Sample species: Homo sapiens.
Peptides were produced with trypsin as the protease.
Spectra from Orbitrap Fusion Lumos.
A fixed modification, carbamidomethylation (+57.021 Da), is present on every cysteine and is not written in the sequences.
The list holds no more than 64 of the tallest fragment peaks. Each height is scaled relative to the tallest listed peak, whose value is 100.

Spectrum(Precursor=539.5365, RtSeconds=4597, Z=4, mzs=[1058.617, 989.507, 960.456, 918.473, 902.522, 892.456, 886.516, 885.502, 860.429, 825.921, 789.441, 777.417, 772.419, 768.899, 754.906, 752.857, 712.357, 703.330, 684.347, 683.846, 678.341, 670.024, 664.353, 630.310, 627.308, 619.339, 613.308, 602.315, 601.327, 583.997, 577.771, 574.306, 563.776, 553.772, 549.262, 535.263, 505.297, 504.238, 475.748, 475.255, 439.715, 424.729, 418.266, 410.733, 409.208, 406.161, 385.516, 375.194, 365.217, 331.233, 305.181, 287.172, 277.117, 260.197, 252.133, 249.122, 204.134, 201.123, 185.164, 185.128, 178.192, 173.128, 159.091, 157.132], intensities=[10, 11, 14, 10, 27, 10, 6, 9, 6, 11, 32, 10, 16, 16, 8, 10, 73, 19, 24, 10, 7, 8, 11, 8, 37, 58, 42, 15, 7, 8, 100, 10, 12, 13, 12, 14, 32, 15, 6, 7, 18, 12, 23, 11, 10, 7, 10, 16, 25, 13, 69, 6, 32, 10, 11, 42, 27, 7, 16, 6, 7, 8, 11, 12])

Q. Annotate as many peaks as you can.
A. 201.123 -> y4-NH3(2+); 204.134 -> y2; 249.122 -> a2; 277.117 -> b2; 287.172 -> y3-H2O; 305.181 -> y3; 385.516 -> b10(3+); 406.161 -> b3; 418.266 -> y4; 505.297 -> y5; 549.262 -> b9(2+); 577.771 -> b10(2+); 583.997 -> y17(3+); 601.327 -> y6-H2O; 602.315 -> y6-NH3; 619.339 -> y6; 627.308 -> b11(2+); 670.024 -> y19(3+); 683.846 -> b12(2+); 712.357 -> b13(2+); 768.899 -> b14(2+); 772.419 -> y8-NH3; 789.441 -> y8; 825.921 -> b15(2+); 860.429 -> b16-H2O(2+); 885.502 -> y9-NH3; 902.522 -> y9; 960.456 -> b8; 1058.617 -> y11

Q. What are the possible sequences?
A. FEEPRPGFHGVLGINSITGK [0.99]

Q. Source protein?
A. Anoctamin-10 (ANO10, Q9NW15), residues 281 to 300.

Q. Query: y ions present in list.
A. y2, y3, y4, y5, y6, y8, y9, y11, y17 and y19.